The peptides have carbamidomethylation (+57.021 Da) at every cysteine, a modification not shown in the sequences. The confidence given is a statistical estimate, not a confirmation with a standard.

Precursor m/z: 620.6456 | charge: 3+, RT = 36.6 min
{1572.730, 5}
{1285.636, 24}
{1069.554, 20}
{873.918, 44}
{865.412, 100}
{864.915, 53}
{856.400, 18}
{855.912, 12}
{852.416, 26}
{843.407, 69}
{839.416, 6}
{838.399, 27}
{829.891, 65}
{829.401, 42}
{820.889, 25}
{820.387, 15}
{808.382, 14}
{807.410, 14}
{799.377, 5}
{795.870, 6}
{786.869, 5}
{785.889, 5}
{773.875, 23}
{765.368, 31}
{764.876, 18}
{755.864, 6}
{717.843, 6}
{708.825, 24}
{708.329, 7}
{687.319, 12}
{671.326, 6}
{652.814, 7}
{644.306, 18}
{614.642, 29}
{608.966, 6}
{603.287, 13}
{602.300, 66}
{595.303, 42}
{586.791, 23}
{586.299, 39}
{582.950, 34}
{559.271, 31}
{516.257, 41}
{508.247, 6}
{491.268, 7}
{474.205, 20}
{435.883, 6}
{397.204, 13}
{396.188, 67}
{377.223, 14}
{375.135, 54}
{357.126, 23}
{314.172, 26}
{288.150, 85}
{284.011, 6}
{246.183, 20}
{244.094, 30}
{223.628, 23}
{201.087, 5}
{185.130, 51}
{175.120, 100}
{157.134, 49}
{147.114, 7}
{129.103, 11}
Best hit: IAELEDRLESEERDR, probability 0.99
Molecular formula: C75H126N24O31
Matched intensity: 72%
Taxon: Homo sapiens
Neutral mass: 1858.915 Da
Annotation: 157.134 (a2), 175.120 (y1), 185.130 (b2), 201.087 (int. AE), 223.628 (y3(2+)), 288.150 (y4(2+)), 314.172 (b3), 396.188 (y6(2+)), 508.247 (y8-18(2+)), 516.257 (y12(3+)), 559.271 (y13(3+)), 582.950 (y14(3+)), 586.299 (y9-18(2+)), 586.791 (y9-17(2+)), 595.303 (y9(2+)), 614.642 (parent-18(3+)), 644.306 (y10-17(2+)), 652.814 (y10(2+)), 671.326 (b6), 708.329 (y11-18(2+)), 708.825 (y11-17(2+)), 764.876 (y12-18(2+)), 765.368 (y12-17(2+)), 773.875 (y12(2+)), 785.889 (b13(2+)), 829.401 (y13-18(2+)), 829.891 (y13-17(2+)), 838.399 (y13(2+)), 843.407 (b14(2+)), 864.915 (y14-18(2+)), 865.412 (y14-17(2+)), 873.918 (y14(2+)), 1069.554 (b9), 1285.636 (b11)

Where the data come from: Sample from Homo sapiens. enzyme=trypsin. Fragmentation used: HCD.